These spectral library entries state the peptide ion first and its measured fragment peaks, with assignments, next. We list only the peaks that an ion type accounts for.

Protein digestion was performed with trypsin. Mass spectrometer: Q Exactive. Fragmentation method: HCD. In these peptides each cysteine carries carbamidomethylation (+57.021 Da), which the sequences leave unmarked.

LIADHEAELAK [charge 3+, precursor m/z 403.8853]
84.045	5	imm(E-H2O)
84.081	20	imm(K-NH3)
86.097	100	imm(L/I)
88.040	3	imm(D)
102.055	6	imm(E)
110.071	15	imm(H)
129.102	28	y1-H2O
130.086	17	y1-NH3
147.113	26	y1
157.133	4	int. IA-CO
159.076	2	int. AD-CO
185.128	2	int. IA
187.071	3	int. AD
199.180	23	a2
200.139	4	y2-H2O
201.123	4	y2-NH3
218.150	8	y2
227.175	2	b2
253.092	3	int. DH
324.130	4	int. ADH
331.233	2	y3
399.211	12	y7²⁺
453.173	2	int. ADHE
456.724	4	y8²⁺
483.239	4	y9-H2O²⁺
492.242	10	y9²⁺
531.315	2	y5
548.785	2	y10²⁺
660.356	5	y6
Match confidence: 90%

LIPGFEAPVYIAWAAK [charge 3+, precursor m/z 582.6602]
129.102	16	y1-H2O
130.086	24	y1-NH3
136.076	76	imm(Y)
147.113	18	y1
155.081	38	int. PG
159.092	20	imm(W)
169.133	20	int. PV-CO
177.102	10	int. GF-CO
197.128	13	int. PV
199.180	100	a2
201.123	7	y2-NH3
205.097	11	int. GF
218.150	28	y2
227.175	23	b2
249.160	24	int. YI-CO
258.123	20	int. AW
277.118	11	int. FE
277.154	9	int. YI
289.187	32	y3
302.150	36	int. PGF
329.161	24	int. AWA
334.138	7	int. GFE
348.156	13	int. FEA
348.191	9	int. YIA
360.192	11	int. PVY
371.208	9	int. IAW
400.198	9	int. AWAA
405.177	7	int. GFEA
431.192	39	int. PGFE
442.244	7	int. IAWA
473.278	6	int. PVYI
475.266	35	y4
502.229	87	int. PGFEA
544.313	9	int. PVYIA
546.303	71	y5
599.283	17	int. PGFEAP
659.388	32	y6
822.450	47	y7
921.517	7	y8
1018.571	21	y9
1089.605	7	y10
Match confidence: 99%

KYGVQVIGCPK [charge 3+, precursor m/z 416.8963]
101.071	38	imm(Q)
129.102	68	y1-H2O
130.086	22	y1-NH3
133.043	24	imm(C(cam))
136.076	31	imm(Y)
147.113	47	y1
226.155	21	y2-H2O
244.165	100	y2
285.155	8	int. GVQ
331.143	7	int. IGC
404.196	9	y3
448.255	24	b4
461.218	56	y4
559.287	12	b5-NH3
574.301	37	y5
576.309	17	b5
673.369	14	y6
675.379	9	b6
Match confidence: 99%

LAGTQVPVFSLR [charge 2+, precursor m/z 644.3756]
101.071	19	imm(Q)
120.081	36	imm(F)
157.133	24	a2
158.092	7	y1-NH3
175.119	21	y1
185.128	22	b2
212.103	14	int. AGT-H2O
230.113	10	int. AGT
242.150	8	b3
269.124	12	int. GTQ-H2O
287.134	10	int. GTQ
325.187	6	b4-H2O
522.303	5	y4
718.424	100	y6
817.492	21	y7
945.550	11	y8
1103.621	10	y10
Match confidence: 99%